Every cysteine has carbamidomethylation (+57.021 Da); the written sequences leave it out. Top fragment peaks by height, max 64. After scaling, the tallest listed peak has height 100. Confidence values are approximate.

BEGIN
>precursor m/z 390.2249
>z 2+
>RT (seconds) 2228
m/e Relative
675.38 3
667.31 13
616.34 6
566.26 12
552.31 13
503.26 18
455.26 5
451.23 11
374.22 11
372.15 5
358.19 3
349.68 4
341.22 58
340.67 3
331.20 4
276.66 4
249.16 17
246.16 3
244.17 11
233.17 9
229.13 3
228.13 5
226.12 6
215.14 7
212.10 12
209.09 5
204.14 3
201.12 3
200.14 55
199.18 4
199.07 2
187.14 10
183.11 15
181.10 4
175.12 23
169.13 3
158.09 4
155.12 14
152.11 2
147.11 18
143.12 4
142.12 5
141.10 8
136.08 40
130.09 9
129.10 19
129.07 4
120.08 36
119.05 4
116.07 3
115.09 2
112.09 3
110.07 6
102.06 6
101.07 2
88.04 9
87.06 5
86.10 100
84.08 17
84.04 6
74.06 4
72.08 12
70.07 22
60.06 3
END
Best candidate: NLPNPPK [very likely, 95%]
PTMs: none | Chemical formula: C35H58N10O10 | Precursor error: +1.9 ppm | From protein: Sidoreflexin (sfxn-1.5, Q22161) | Protein's organism: Caenorhabditis elegans | Neutral mass: 778.435 Da | Order not fixed by the main ion series: N1-L2
Labelled peaks: 70.07 P immonium | 84.08 K-17 immonium | 86.10 L/I immonium | 87.06 a1 | 129.10 y1-18 | 130.09 y1-17 | 147.11 y1 | 200.14 a2 | 212.10 PN internal | 228.13 b2 | 244.17 y2 | 276.66 y5^2+ | 341.22 y3 | 455.26 y4 | 552.31 y5

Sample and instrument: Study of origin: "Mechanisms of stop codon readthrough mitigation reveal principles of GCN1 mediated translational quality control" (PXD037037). The study covers Caenorhabditis elegans and Homo sapiens. Protease for the digest: trypsin. Run on Q Exactive HF, fragmented with HCD.